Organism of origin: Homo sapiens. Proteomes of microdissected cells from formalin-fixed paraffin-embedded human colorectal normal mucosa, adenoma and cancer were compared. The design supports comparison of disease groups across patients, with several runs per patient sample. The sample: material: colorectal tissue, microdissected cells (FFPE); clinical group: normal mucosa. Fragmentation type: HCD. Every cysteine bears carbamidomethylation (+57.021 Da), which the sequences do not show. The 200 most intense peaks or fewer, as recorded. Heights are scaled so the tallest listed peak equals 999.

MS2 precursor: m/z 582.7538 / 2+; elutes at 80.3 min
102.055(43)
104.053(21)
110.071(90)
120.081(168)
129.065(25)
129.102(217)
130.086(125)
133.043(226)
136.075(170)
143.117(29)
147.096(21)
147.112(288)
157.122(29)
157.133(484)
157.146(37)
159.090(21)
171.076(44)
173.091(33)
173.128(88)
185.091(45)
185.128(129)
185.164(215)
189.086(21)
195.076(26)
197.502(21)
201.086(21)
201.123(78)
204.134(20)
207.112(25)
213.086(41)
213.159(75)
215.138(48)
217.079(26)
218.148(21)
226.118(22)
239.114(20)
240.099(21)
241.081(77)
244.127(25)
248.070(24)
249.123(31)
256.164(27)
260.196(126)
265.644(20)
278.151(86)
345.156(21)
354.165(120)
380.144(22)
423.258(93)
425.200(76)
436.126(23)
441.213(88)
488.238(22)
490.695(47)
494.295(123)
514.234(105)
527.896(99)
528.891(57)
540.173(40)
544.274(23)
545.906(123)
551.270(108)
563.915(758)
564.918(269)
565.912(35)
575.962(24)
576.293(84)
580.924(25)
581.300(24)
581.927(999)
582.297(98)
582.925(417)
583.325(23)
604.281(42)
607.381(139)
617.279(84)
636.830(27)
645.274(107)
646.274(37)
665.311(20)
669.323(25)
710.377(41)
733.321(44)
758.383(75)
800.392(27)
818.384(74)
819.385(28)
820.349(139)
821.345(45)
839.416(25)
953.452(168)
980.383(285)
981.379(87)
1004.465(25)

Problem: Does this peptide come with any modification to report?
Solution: No, nothing to report.

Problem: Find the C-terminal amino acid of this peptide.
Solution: Residue: lysine (K).

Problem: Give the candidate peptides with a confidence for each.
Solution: ALCSEYYMK
Estimated probability: 99%

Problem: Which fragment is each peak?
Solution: y1 at 147.112, y2 at 278.151, y3 at 441.213, y4 at 604.281, y5 at 733.321, y6 at 820.349, y7 at 980.383, y7^2 at 490.695, b2 at 185.128, b3 at 345.156, y1-H2O at 129.102, y1-NH3 at 130.086, a2 at 157.133, int. SEY at 380.144, int. CSEY at 540.173, immonium E at 102.055, immonium M at 104.053, immonium C(cam) at 133.043, immonium Y at 136.075, y7 M+1 at 981.379

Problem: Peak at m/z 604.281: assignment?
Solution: At m/z 604.281 the ion is y4, which denotes the last 4 residues (YYMK), charge 1+.